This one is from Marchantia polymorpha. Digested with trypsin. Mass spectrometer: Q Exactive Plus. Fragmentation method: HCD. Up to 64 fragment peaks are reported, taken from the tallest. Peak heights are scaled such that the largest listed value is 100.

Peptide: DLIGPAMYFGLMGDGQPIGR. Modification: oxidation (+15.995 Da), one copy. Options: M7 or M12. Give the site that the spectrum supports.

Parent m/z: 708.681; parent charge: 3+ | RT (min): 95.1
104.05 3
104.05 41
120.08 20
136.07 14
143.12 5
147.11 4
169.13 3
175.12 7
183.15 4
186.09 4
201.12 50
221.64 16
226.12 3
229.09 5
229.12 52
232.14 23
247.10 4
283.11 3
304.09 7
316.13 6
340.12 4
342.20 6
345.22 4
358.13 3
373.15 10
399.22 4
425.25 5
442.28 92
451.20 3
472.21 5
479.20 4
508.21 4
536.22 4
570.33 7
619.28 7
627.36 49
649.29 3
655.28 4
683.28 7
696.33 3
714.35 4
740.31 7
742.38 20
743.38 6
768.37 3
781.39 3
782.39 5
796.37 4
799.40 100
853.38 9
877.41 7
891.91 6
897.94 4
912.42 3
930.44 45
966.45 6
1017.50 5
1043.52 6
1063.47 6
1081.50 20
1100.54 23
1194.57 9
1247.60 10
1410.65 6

The site that agrees with y9 at 930.44, b10 at 1081.50 and y11 at 1100.54 is M7 and not M12. Localized to M7: DLIGPAM[Oxidation]YFGLMGDGQPIGR.

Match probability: 0.99
Fragment ions:
104.05,imm M
120.08,imm F
136.07,imm Y
175.12,y1
186.09,internal GQ
201.12,a2
221.64,y4(2+)
226.12,internal QP
229.12,b2
232.14,y2
304.09,internal MGD
316.13,internal PAM[Oxidation]
342.20,b3
345.22,y3
358.13,internal GDGQ
373.15,internal GPAM[Oxidation]
399.22,b4
425.25,y4-NH3
442.28,y4
479.20,internal PAM[Oxidation]Y
570.33,y5
627.36,y6
683.28,internal PAM[Oxidation]YFG
696.33,b7-H2O
714.35,b7
742.38,y7
781.39,y8-H2O
799.40,y8
877.41,b8
891.91,y17(2+)
930.44,y9
1017.50,b10-CH4SO
1043.52,y10
1063.47,b10-H2O
1081.50,b10
1100.54,y11
1194.57,b11
1247.60,y12